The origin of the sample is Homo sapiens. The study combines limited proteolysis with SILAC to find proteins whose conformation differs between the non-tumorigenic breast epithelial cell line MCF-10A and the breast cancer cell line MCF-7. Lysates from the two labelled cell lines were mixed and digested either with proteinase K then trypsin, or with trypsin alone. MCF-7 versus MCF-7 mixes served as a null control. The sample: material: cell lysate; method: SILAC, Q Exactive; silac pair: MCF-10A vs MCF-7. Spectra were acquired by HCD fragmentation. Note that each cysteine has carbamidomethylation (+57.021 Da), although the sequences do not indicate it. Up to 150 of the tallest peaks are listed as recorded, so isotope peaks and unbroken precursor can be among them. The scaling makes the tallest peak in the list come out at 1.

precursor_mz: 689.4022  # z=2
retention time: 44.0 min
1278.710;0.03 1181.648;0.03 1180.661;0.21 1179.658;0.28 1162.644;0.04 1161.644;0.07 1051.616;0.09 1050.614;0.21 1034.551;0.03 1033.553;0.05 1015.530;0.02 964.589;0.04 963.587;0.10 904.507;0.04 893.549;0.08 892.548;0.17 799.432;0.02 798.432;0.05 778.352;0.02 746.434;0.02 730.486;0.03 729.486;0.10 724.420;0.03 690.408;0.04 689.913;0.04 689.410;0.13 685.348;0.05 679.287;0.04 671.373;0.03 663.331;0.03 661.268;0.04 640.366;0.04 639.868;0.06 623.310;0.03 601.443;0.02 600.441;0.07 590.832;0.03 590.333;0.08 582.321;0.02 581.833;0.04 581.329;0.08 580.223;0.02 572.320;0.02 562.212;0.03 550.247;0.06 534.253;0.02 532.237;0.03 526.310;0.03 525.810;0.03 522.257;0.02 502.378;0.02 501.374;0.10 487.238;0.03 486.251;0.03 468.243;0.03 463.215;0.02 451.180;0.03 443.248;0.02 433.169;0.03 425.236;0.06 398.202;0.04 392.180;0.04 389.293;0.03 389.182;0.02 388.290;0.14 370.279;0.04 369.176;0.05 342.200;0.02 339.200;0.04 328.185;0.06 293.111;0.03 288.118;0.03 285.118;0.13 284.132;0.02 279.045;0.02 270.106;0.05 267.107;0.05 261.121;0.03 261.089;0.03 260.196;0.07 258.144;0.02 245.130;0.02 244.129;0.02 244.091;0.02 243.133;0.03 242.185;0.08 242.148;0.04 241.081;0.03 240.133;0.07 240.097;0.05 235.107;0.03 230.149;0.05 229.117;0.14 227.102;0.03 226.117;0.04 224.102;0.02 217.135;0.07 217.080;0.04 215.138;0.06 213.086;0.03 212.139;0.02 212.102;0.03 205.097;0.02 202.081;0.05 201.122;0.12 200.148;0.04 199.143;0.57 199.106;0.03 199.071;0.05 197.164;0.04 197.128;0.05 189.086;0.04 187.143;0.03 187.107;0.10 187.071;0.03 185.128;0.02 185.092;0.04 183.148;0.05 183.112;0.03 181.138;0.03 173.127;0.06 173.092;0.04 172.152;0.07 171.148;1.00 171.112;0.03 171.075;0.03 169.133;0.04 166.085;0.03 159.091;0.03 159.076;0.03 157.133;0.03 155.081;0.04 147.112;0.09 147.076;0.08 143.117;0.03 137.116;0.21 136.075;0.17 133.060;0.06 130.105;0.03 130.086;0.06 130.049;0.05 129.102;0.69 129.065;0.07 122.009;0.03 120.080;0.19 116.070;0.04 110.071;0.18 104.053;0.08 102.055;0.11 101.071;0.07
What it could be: {"VVESAYEVIKLK": "99%"}
Mods: none; Molecular formula: C64H108N14O19; Calculated monoisotopic mass: 1376.7915 Da; Precursor mass error: -1.2 ppm; Precursor neutral mass: 1376.790 Da
Peak assignments:
y1 147.112
y2 260.196
y3 388.290
y4 501.374
y5 600.441
y6 729.486
y7 892.548
y8 963.587
y9 1050.614
y9++ 525.810
y10 1179.658
y10++ 590.333
y11++ 639.868
b2 199.143
b3 328.185
b5 486.251
b7 778.352
y1-H2O 129.102
y1-NH3 130.086
y2-H2O 242.185
y3-H2O 370.279
y10-H2O 1161.644
y10-H2O++ 581.329
b5-H2O 468.243
a2 171.148
int. SA 159.076
int. ES-CO 189.086
int. ES-H2O 199.071
int. VE-CO 201.122
int. ES 217.080
int. VE 229.117
int. AY 235.107
int. ESA-H2O 270.106
int. ESA 288.118
int. YE 293.111
int. EVI 342.200
int. YEV 392.180
int. ESAY 451.180
int. AYEV 463.215
imm(E) 102.055
imm(Y) 136.075
y1-H2O isotope 130.105
a2 isotope 172.152
b2 isotope 200.148
y3 isotope 389.293
y4 isotope 502.378
y9++ isotope 526.310
y10-H2O++ isotope 581.833
y10++ isotope 590.832
y5 isotope 601.443
y11++ isotope 640.366
y6 isotope 730.486
y7 isotope 893.549
y8 isotope 964.589
y9 isotope 1051.616
y10-H2O isotope 1162.644
y10 isotope 1180.661